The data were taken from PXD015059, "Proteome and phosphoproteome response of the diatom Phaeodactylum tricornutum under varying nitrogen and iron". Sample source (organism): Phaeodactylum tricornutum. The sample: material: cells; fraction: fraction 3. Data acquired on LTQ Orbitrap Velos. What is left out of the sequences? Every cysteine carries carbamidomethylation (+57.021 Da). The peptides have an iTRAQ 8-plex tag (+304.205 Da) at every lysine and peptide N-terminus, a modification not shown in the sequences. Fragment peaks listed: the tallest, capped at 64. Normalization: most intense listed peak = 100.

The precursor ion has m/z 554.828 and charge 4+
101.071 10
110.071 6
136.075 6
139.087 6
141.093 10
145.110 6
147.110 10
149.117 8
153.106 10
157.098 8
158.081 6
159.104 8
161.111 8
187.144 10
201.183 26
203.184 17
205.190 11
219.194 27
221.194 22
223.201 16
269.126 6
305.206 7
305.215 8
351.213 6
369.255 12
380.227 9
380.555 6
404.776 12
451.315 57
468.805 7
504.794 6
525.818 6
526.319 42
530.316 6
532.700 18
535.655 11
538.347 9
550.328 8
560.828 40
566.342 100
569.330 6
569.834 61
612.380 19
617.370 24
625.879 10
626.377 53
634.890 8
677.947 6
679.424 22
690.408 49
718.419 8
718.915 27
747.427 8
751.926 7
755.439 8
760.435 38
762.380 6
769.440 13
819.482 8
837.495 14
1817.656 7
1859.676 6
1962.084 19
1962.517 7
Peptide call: KAQDSLQGTLDK
How sure: 99%
Mods: only the fixed ones; Molecular formula: C75[13C]21H166N25[15N]3O30; Calculated monoisotopic mass: 2215.2940 Da; Explained intensity: 58%
Peaks accounted for: 451.315 = y1+ +K, 566.342 = y2+ +D, 679.424 = y3+ +L, 837.495 = y5+ +GT, 369.255 = b1++ +K, 404.776 = b2++ +A, 468.805 = b3++ +Q, 526.319 = b4++ +D, 569.834 = b5++ +S, 626.377 = b6++ +L, 690.408 = b7++ +Q, 718.915 = b8++ +G, 769.440 = b9++ +T, 819.482 = y5-H2O+, 560.828 = b5-H2O++, 617.370 = b6-H2O++, 760.435 = b9-H2O++, 550.328 = precursor-H2O++++, 101.071 = imm Q, 305.215 = tag ion